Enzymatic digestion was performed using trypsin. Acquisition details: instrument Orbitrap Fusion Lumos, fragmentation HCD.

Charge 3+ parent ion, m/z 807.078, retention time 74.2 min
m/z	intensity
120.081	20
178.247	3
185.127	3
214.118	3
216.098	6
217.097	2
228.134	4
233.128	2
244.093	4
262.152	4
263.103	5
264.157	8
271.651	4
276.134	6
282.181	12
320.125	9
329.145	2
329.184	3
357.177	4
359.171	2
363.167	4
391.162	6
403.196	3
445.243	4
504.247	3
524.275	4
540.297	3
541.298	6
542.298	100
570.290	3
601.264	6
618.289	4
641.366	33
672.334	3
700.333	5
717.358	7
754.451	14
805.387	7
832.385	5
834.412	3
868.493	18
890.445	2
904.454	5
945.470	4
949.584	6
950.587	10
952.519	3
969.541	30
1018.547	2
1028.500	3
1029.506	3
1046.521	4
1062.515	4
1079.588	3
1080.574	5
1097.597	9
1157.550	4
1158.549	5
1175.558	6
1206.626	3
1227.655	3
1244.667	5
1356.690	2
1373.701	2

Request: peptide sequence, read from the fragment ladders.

The precursor's neutral mass is 2418.212 Da, given m/z 807.078 and charge 3+.

The y-ion series, read from the C-terminus, with a start of 19.018 (water plus a proton):
y1 185.127: +166.109 = R(+10.01)
y2 282.181: +97.054 = P
y3 445.243: +163.062 = Y
y4 542.298: +97.055 = P
y5 641.366: +99.068 = V
y6 754.451: +113.085 = L/I
y7 868.493: +114.042 = N
y8 969.541: +101.048 = T
y9 1097.597: +128.056 = Q
y10 1244.667: +147.070 = F
y11 1373.701: +129.034 = E
Delta (MH+ - last y): 1045.52 = an unread stretch

b series, read from the N-terminus, beginning at a proton (1.007):
b2 263.103: +262.096 = possibly D + F, or M + M
b3 320.125: +57.022 = G
b4 391.162: +71.037 = A
b5 504.247: +113.085 = L/I
b6 618.289: +114.042 = N
b7 717.358: +99.069 = V
b8 832.385: +115.027 = D
b9 945.470: +113.085 = L/I
b10 1046.521: +101.051 = T
b11 1175.558: +129.037 = E

Together the steps give [262.096]GALNVDLTEFQTNLVPYPR[Label:13C(6)15N(4)], with each open stretch written as its mass. Leu and Ile weigh the same, so both are written L.

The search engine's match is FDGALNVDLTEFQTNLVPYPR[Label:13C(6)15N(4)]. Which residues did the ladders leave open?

262.096: FD, 262.095 by calculation
The peptide's calculated mass is 2418.209 Da.

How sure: near certain
Peaks accounted for: 185.127 y1, 282.181 y2, 445.243 y3, 542.298 y4, 271.651 y4++, 641.366 y5, 754.451 y6, 868.493 y7, 969.541 y8, 1097.597 y9, 1244.667 y10, 1373.701 y11, 263.103 b2, 320.125 b3, 391.162 b4, 504.247 b5, 618.289 b6, 717.358 b7, 832.385 b8, 945.470 b9, 1046.521 b10, 1175.558 b11, 952.519 y8-NH3, 1079.588 y9-H2O, 1080.574 y9-NH3, 540.297 y9-H2O++, 1356.690 y11-NH3, 601.264 b6-NH3, 700.333 b7-NH3, 1028.500 b10-H2O, 1157.550 b11-H2O, 363.167 a4, 214.118 internal NV, 216.098 internal TN, 228.134 internal LN, 244.093 internal DGA, 276.134 internal FQ, 329.145 internal NVD, 329.184 internal TNL, 357.177 internal DGAL, 120.081 F immonium, 1029.506 b10-H2O isotope, 1158.549 b11-H2O isotope